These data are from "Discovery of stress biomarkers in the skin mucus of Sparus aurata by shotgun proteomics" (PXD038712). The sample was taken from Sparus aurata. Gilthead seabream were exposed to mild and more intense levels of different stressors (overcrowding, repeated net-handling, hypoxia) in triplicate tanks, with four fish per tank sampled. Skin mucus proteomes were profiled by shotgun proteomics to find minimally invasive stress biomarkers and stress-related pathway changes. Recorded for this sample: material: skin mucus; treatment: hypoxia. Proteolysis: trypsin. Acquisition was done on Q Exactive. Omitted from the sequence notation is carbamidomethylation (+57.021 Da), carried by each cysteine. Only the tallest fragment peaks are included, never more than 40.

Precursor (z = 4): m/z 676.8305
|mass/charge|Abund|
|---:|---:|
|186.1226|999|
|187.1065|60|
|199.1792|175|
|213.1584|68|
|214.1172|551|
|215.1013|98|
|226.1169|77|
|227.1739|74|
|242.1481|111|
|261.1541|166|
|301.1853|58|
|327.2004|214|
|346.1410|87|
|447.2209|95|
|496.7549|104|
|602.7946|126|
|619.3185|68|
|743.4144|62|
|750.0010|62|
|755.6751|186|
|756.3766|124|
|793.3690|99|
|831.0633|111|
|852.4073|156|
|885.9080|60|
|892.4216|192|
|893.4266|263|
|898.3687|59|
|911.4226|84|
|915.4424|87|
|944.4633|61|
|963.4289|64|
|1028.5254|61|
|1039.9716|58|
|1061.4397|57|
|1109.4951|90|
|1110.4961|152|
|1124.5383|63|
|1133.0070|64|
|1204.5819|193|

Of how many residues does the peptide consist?
The peptide has 23 residues.

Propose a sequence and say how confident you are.
- NVIIWGNHSSTQYPDVHHCVVNK | 99%

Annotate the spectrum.
186.1226 a2 | 187.1065 DV-CO internal | 199.1792 II-CO internal | 213.1584 VI internal | 214.1172 b2 | 215.1013 DV internal | 227.1739 II internal | 261.1541 y2 | 327.2004 b3 | 447.2209 y7++ | 496.7549 y8++ | 602.7946 y10++ | 619.3185 y5 | 755.6751 y19+++ | 756.3766 y6 | 793.3690 y20+++ | 831.0633 y21+++ | 885.9080 y15++ | 893.4266 y7 | 1039.9716 y18++ | 1133.0070 y19++ | 1204.5819 y10